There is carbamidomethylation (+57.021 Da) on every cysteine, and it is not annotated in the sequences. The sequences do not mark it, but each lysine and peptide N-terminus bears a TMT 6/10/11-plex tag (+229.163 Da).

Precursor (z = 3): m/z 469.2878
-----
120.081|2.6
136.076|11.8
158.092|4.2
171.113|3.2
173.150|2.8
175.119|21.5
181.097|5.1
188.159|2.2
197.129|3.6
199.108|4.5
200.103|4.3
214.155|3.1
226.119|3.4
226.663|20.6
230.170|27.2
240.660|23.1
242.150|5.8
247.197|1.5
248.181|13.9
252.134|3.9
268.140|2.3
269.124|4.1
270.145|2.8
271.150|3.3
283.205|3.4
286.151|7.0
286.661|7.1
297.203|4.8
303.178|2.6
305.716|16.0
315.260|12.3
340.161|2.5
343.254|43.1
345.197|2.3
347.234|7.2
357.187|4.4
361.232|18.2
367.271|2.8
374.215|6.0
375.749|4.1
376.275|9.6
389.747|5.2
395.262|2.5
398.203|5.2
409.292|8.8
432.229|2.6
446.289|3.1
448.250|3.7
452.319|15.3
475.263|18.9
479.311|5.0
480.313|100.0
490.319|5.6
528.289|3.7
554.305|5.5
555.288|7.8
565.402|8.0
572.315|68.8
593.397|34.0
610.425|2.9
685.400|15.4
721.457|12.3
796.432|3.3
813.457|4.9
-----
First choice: LHLQLPTAQR, 0.99
Chemical formula: C60[13C]4H109N18[15N]O16; Intensity explained: 76%; Backbone bonds with an ion: 9 of 9; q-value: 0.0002; Order not fixed by the main ion series: none
Interpreted peaks:
480.313 → b2+
572.315 → y5+
343.254 → b1+
593.397 → b3+
230.170 → tag ion
240.660 → b2++
175.119 → y1+
475.263 → y4+
361.232 → b4++
685.400 → y6+
452.319 → a2+
315.260 → a1+
721.457 → b4+
565.402 → a3+
555.288 → y5-NH3+
286.661 → y5++
286.151 → y2-NH3+
374.215 → y3+
242.150 → internal LQ
554.305 → y5-H2O+
398.203 → internal PTAQ
181.097 → internal PT-H2O
813.457 → y7+
297.203 → b3++
199.108 → internal PT
357.187 → y3-NH3+
200.103 → internal AQ
158.092 → y1-NH3+
252.134 → internal PTA-H2O
796.432 → y7-NH3+
171.113 → internal PT-CO
214.155 → internal LQ-CO
270.145 → internal PTA
303.178 → y2+

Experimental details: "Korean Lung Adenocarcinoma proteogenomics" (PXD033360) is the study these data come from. organism=Homo sapiens. Sample details: material: lung tissue; clinical group: never-smoker lung adenocarcinoma without EGFR or ALK alteration; extract: tryptic peptides, high-pH reversed-phase fraction, global proteome; fraction: 19. Proteins were cut into peptides with trypsin. Acquisition: HCD on Q Exactive.